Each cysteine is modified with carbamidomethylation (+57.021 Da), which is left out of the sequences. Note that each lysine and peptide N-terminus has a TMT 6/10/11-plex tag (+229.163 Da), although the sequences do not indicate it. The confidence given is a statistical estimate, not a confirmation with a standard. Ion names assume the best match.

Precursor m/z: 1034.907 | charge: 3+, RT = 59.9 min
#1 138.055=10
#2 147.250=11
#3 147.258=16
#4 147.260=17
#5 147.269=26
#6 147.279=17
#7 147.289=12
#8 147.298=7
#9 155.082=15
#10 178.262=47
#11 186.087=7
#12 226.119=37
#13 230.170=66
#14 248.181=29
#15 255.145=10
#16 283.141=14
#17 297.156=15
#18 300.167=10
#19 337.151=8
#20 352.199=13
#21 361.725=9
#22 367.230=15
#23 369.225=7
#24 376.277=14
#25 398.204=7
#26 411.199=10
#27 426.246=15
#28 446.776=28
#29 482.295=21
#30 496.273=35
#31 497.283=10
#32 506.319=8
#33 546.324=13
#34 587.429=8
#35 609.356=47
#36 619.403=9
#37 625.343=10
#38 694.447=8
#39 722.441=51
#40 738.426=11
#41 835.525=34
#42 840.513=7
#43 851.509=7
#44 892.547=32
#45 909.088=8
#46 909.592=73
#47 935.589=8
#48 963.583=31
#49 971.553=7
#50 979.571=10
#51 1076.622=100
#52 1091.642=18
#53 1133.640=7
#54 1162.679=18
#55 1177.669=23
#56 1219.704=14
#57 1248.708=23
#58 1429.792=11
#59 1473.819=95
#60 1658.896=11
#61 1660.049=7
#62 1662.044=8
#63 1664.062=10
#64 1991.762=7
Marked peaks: 1076.622 is y11 | 1473.819 is y15 | 230.170 is intact tag | 722.441 is b4 | 609.356 is b3 | 226.119 is internal QP | 496.273 is b2 | 835.525 is b5 | 892.547 is b6 | 963.583 is b7 | 446.776 is b6++ | 1248.708 is y13 | 1177.669 is y12 | 482.295 is b7++ | 1162.679 is b10 | 1091.642 is b9 | 367.230 is b1 | 426.246 is y4 | 297.156 is internal PQA | 155.082 is internal GP | 283.141 is internal GQP | 1219.704 is b11 | 546.324 is b9++ | 352.199 is y3-NH3 | 738.426 is y7 | 1658.896 is y17 | 411.199 is internal GQPQ | 497.283 is y5 | 979.571 is y10 | 255.145 is y2-NH3 | 625.343 is y6 | 361.725 is b4++ | 935.589 is a7 | 694.447 is a4 | 398.204 is internal PQAT | 851.509 is y8 | 186.087 is internal GQ | 369.225 is y3
Best hit: HELLLGAAGAGPGAGQPQATPGALLQAGPPR
Est. probability: 99%
PTMs: only the fixed ones; Elemental formula: C134[13C]4H225N40[15N]O40; Protein: U5 small nuclear ribonucleoprotein 40 kDa protein (Snrnp40, A0A8C2LIM2); Residues: 22-52; Precursor neutral mass: 3101.699 Da; Order taken from the database: A8-G9, P12-A14, G15-Q16, P17-Q18, G22-A23, P29-R31

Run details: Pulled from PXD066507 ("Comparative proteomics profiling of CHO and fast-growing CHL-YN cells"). Organism: Cricetulus griseus. Digested with trypsin. For these measurements the instrument was Orbitrap Fusion Lumos and fragmentation was done by HCD.